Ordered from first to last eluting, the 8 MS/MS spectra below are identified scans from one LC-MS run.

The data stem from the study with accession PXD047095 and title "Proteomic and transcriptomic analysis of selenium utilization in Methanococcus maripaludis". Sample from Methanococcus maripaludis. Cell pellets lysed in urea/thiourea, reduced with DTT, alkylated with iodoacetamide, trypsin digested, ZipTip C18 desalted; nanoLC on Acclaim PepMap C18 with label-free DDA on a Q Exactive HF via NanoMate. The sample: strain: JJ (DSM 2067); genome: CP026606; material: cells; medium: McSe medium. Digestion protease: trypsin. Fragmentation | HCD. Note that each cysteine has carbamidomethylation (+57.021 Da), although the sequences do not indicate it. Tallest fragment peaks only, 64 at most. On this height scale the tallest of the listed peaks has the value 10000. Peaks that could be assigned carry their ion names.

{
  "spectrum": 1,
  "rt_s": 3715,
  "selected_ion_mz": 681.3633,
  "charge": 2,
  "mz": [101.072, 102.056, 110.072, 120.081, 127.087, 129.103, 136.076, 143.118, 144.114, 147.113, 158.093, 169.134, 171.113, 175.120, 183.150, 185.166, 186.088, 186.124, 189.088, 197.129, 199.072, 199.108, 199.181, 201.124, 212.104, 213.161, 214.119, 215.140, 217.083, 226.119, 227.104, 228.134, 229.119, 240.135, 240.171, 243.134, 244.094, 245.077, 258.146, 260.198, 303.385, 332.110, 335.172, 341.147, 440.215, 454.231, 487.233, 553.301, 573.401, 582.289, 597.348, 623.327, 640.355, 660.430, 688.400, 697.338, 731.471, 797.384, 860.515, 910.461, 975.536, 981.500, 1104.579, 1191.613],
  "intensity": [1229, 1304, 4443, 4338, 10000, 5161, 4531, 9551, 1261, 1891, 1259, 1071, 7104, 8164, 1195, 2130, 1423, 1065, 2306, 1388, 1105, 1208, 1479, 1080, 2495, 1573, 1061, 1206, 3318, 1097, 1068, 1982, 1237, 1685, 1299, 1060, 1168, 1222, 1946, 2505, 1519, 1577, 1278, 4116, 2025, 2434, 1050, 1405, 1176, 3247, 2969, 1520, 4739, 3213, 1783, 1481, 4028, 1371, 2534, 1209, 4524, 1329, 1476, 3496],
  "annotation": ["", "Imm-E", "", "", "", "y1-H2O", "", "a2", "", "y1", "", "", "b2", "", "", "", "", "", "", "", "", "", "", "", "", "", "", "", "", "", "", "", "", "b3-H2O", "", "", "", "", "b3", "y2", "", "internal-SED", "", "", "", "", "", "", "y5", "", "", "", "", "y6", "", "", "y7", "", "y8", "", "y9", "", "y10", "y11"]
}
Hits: {"GLSEDEASSLIIK": "almost certain, 99%"}
Chemical formula: C58H100N14O23

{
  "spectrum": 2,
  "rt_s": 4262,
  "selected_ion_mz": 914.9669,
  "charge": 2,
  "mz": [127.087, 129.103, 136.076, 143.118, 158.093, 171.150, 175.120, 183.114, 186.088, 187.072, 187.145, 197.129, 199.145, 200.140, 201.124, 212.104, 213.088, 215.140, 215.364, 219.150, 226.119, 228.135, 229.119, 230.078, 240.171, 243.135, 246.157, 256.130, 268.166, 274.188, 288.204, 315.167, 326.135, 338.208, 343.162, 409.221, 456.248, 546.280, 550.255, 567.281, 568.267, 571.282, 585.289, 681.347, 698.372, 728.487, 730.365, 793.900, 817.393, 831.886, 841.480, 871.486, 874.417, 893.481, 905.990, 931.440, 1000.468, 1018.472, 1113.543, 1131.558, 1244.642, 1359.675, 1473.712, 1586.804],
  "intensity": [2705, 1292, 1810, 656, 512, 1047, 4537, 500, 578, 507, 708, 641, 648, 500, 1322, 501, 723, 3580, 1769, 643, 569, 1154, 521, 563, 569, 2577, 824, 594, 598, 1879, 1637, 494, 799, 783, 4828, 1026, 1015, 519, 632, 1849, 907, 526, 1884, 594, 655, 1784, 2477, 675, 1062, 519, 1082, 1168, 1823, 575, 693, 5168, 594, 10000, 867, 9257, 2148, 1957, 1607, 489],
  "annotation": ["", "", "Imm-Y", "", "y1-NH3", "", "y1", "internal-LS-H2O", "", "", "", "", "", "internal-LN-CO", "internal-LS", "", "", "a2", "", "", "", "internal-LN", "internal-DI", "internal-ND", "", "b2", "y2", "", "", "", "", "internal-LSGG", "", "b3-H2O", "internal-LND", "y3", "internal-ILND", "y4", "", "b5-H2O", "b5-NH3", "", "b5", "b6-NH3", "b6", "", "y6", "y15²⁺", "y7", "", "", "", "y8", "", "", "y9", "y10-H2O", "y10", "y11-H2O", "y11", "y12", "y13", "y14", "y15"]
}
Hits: {"EILNDILSGGSPSHYAR": "almost certain, 99%"}
Chemical formula: C79H125N23O27

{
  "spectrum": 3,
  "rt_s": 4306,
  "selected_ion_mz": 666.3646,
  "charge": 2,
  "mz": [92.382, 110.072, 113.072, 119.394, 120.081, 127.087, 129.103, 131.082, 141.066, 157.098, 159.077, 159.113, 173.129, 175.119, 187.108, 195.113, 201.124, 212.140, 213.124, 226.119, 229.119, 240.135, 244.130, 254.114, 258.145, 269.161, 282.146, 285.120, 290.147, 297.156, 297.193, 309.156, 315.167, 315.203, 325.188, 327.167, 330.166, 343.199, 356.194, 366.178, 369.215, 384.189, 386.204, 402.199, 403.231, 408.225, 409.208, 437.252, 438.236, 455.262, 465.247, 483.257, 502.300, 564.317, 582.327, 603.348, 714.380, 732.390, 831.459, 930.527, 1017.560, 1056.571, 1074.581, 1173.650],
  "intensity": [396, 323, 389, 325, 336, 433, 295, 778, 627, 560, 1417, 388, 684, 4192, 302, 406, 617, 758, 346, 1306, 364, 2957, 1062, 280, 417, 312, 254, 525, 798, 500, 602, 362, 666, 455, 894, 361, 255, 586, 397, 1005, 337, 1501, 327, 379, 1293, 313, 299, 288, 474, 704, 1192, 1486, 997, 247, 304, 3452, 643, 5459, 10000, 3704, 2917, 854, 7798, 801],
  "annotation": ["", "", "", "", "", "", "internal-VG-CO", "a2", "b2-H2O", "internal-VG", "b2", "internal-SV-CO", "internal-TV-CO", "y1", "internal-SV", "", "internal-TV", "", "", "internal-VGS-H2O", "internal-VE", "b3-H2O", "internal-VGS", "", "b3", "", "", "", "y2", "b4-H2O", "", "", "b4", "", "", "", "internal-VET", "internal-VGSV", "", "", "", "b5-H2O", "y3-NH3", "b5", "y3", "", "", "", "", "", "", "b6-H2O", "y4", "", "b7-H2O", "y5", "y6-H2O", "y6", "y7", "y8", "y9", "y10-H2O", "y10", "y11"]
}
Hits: {"GTVGSVVETVIDR": "almost certain, 99%"}
Chemical formula: C56H98N16O21

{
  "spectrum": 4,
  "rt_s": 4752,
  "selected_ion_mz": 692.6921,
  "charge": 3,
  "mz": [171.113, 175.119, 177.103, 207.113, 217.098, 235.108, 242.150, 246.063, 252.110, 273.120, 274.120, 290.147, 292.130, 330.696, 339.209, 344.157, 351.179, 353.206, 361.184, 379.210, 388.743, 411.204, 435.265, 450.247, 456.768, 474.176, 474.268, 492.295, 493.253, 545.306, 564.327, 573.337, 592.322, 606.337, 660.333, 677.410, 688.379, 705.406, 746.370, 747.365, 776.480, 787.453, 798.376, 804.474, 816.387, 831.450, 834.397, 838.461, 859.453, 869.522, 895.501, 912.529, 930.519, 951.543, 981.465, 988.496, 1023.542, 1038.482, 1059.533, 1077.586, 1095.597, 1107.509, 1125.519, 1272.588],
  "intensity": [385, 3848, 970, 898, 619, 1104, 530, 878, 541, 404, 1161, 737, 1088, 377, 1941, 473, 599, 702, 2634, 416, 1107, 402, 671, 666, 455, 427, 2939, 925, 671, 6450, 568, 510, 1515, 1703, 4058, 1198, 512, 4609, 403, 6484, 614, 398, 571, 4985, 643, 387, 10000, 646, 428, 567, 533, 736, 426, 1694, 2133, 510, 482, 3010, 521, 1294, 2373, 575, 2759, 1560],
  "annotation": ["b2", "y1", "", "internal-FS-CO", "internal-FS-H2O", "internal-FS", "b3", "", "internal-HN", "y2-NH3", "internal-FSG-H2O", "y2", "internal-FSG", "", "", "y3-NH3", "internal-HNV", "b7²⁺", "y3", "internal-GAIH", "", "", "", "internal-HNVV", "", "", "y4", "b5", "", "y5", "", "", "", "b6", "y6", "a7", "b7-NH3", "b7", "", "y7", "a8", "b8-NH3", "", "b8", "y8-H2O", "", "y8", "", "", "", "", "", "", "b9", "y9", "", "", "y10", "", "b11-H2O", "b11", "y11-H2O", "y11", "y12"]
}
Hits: {"IGAIHNVVFSGFSSDALADR": "almost certain, 99%"}
Chemical formula: C92H142N26O29

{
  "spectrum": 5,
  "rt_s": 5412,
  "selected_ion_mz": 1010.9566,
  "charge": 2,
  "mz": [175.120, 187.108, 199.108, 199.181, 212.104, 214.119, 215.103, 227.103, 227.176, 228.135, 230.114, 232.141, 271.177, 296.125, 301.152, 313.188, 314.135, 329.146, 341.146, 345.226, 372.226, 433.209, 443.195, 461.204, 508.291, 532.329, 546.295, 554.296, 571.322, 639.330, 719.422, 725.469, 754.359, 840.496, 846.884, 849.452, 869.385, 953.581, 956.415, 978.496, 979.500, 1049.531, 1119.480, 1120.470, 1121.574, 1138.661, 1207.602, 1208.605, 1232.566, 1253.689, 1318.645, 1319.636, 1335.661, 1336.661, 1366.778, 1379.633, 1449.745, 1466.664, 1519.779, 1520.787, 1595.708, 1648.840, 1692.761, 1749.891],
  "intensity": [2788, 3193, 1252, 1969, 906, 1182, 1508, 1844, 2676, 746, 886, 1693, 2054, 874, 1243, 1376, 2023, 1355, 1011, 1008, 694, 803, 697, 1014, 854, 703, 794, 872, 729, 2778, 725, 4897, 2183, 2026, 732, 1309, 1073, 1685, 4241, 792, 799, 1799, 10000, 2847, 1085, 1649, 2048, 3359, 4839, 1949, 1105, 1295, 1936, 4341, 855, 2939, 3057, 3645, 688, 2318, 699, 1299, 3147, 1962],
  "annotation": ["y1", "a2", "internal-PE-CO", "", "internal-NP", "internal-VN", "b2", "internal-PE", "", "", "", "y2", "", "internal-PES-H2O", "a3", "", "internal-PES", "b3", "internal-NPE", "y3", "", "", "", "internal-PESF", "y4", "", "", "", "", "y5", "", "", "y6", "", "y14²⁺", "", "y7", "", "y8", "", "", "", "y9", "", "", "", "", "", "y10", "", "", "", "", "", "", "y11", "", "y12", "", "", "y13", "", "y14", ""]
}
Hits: {"DVNPESFIYSDDMYIGR": "almost certain, 99%"}
Chemical formula: C89H129N21O31S

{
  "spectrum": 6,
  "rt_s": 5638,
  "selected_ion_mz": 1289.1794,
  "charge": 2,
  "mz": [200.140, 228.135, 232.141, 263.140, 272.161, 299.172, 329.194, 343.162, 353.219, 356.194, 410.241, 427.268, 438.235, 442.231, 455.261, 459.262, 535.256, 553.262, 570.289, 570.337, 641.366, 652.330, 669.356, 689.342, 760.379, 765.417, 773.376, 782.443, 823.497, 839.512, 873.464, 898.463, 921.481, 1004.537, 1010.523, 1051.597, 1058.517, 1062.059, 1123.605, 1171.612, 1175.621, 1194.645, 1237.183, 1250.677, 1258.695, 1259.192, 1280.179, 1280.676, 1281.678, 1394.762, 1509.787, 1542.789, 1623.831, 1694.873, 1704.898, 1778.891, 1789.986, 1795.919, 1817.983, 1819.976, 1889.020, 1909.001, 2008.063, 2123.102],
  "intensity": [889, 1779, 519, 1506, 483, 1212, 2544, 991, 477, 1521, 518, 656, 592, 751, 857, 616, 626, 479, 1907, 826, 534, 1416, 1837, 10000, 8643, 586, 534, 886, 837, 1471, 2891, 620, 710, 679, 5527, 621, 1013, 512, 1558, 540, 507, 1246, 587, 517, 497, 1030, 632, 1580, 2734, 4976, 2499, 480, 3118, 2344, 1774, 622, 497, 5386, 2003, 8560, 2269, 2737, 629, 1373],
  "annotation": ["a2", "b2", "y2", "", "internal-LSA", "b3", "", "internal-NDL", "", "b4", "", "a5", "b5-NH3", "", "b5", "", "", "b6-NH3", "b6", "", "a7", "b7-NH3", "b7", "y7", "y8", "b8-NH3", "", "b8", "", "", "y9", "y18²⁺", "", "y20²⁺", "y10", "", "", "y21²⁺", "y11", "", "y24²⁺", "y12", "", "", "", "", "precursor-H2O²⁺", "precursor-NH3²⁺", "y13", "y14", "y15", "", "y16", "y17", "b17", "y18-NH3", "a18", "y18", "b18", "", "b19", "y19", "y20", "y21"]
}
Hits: {"NLAGVDVITANDLSAIHIAPGTMAGR": "almost certain, 99%"}
Chemical formula: C110H185N33O36S

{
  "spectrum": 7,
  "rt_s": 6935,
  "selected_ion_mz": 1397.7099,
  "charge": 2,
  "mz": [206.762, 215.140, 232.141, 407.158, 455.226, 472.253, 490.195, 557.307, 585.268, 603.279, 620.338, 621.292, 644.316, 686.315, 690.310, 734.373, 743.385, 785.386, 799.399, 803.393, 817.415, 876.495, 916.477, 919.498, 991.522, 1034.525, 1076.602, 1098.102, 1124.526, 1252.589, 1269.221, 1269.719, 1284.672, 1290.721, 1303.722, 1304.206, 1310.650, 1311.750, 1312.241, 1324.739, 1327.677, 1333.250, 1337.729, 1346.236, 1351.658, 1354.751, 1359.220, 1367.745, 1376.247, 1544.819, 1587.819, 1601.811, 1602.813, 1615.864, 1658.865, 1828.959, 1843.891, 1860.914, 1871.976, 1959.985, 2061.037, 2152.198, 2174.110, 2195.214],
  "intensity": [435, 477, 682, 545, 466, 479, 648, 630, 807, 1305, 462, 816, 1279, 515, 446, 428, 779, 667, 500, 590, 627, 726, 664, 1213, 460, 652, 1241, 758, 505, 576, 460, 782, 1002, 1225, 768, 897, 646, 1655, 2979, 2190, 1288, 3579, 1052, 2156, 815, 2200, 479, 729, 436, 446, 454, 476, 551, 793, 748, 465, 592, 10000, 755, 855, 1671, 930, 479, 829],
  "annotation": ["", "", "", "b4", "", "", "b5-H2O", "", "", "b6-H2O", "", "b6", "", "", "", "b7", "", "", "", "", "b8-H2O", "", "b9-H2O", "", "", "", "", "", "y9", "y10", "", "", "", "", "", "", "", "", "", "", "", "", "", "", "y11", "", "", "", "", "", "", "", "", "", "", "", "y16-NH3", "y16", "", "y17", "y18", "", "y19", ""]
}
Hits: {"SFGDTLITVPNANIVQTEIENFSER": "highly likely, 90%"}
Chemical formula: C122H192N32O43

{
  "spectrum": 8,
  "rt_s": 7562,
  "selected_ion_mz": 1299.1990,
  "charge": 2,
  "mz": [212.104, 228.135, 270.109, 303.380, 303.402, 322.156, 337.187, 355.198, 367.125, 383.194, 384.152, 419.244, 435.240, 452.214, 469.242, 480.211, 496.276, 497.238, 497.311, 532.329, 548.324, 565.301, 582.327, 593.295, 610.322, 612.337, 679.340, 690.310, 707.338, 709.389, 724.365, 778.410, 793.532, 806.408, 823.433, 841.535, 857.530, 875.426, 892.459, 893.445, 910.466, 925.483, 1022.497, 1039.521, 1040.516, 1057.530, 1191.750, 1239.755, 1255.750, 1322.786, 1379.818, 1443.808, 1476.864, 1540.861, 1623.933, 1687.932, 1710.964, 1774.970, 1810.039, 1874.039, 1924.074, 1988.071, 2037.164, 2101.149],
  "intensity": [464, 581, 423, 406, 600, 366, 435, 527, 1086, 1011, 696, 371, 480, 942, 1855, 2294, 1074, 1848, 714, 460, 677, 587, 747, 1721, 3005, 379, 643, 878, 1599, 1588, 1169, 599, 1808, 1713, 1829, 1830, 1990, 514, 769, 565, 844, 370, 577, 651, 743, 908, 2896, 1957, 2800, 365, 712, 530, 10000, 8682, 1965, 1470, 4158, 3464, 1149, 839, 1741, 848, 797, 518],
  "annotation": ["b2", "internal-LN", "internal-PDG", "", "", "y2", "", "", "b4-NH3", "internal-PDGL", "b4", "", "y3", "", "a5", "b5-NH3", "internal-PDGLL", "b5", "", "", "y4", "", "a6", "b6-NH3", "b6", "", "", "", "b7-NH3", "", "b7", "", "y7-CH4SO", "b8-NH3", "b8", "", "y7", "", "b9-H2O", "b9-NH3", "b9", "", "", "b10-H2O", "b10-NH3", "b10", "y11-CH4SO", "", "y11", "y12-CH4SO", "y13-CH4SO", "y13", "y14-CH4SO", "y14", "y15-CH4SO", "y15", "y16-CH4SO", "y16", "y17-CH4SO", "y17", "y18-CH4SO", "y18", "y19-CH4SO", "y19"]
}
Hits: {"NPDGLLNVSFPGMPSTIPLVILM[+15.9949]R": "highly likely, 95%"}
Chemical formula: C117H193N29O33S2